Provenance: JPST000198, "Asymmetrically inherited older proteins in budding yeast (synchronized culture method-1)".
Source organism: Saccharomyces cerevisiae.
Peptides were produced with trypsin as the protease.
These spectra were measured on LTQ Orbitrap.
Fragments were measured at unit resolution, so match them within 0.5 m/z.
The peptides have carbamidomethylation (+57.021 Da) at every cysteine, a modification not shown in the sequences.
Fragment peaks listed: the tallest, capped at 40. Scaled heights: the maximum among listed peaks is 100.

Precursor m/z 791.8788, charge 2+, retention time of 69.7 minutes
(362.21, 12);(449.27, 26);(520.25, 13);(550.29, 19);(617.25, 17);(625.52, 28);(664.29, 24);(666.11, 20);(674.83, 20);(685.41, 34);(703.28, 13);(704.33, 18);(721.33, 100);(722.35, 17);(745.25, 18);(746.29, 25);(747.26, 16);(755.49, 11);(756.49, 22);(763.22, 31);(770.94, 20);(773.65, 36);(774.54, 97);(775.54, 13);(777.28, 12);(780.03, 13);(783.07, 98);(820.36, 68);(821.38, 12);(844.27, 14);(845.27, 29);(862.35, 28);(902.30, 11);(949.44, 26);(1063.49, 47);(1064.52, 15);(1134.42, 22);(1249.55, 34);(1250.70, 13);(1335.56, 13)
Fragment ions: 362.21 -> y3; 449.27 -> y4; 520.25 -> b4; 550.29 -> y5; 617.25 -> b5-NH3; 625.52 -> y11++; 664.29 -> y6; 674.83 -> y12++; 703.28 -> y7-H2O; 704.33 -> y7-NH3; 721.33 -> y7; 722.35 -> y7 13C; 745.25 -> b6-H2O; 746.29 -> b6-NH3; 763.22 -> b6; 783.07 -> prec-H2O++; 820.36 -> y8; 821.38 -> y8 13C; 845.27 -> b7-NH3; 862.35 -> b7; 902.30 -> b8-NH3; 949.44 -> y9; 1063.49 -> y10; 1064.52 -> y10 13C; 1134.42 -> b10; 1249.55 -> y11; 1250.70 -> y11 13C; 1335.56 -> b12
Candidate peptides:
1) SFVWNEVGNTSNTK (0.99)
Calculated monoisotopic mass: 1581.7423 Da | Matched intensity: 72% | Protein match: Peroxisomal membrane protein PEX31 (PEX31, P53203) | Taxon: Saccharomyces cerevisiae | Observed mass: 1581.743 Da